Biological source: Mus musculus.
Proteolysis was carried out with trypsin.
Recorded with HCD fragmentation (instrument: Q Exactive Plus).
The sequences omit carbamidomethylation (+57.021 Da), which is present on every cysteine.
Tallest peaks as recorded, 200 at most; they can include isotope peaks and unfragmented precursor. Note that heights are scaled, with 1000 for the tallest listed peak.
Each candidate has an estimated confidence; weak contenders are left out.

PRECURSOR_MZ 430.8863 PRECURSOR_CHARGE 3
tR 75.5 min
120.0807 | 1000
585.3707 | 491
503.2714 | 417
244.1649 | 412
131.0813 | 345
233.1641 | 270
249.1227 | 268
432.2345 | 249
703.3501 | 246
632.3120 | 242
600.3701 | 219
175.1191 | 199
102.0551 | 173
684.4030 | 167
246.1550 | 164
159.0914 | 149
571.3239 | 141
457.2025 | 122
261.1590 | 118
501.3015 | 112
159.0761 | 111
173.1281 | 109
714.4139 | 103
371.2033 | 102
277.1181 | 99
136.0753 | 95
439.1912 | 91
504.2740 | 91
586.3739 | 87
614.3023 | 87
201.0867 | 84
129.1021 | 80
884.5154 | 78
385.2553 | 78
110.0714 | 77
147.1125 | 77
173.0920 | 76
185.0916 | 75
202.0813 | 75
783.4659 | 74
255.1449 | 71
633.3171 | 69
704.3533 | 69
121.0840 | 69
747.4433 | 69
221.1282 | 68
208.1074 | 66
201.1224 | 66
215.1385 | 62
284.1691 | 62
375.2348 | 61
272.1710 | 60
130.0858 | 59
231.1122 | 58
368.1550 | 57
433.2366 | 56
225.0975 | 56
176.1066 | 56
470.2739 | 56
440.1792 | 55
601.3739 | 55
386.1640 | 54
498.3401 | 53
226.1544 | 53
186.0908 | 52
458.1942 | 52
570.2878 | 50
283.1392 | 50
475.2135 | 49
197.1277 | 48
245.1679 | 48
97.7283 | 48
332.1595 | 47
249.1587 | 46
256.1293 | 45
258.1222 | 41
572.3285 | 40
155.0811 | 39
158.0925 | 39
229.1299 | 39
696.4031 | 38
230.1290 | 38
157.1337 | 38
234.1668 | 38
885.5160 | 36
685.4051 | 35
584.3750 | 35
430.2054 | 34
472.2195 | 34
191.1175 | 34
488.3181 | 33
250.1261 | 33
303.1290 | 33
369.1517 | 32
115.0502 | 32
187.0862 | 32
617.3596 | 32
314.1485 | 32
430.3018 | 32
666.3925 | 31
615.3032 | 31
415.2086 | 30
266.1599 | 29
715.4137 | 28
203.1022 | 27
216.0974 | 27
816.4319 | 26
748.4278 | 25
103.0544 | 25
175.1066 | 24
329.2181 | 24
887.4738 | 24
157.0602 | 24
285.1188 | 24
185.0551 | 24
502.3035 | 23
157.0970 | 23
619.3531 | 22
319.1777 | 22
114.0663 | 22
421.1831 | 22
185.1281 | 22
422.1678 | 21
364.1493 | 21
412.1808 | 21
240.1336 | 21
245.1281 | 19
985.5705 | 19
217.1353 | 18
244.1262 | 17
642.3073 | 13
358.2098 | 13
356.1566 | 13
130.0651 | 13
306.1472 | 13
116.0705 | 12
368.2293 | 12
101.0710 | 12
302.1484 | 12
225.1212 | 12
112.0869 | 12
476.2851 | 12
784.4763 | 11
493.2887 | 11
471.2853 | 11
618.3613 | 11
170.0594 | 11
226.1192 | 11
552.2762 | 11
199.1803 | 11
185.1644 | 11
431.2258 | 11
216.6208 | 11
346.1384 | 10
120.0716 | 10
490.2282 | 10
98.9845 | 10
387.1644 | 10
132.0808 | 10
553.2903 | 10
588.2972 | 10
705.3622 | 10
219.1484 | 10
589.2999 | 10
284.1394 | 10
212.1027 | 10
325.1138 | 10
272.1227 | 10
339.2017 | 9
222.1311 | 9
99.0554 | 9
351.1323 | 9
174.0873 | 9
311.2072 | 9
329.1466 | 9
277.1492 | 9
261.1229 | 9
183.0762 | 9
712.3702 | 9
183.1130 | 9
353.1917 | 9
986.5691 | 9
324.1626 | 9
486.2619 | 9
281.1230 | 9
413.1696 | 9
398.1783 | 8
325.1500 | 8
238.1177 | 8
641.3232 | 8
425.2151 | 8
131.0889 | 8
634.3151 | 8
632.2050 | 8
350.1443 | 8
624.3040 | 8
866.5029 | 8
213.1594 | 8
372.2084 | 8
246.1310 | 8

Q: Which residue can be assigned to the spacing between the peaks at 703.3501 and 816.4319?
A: Difference 113.0818, in line with leucine or isoleucine (L/I) (residue mass 113.0841).

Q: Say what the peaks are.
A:
mz,ion
175.12,y1
246.16,y2
216.62,y3++
503.27,y4
632.31,y5
703.35,y6
816.43,y7
887.47,y8
202.08,b2
303.13,b3
475.21,b5
588.30,b6
158.09,y1-NH3
229.13,y2-NH3
415.21,y3-NH3
208.11,y3-NH3++
614.30,y5-H2O
185.06,b2-NH3
285.12,b3-H2O
386.16,b4-H2O
457.20,b5-H2O
570.29,b6-H2O
641.32,b7-H2O
642.31,b7-NH3
174.09,a2
272.12,internal AEA
369.15,internal EAW-H2O
387.16,internal EAW
102.06,imm(E)
112.09,imm(R-NH3)
159.09,imm(W)
504.27,y4 M+1
615.30,y5-H2O M+1
633.32,y5 M+1
634.32,y5 M+2
704.35,y6 M+1
705.36,y6 M+2

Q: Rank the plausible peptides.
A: SNTTAIAEAWAR
How sure: 0.99
Not ruled out: none

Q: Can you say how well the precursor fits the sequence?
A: The error is +0.5 ppm, given a calculated m/z of 430.8861.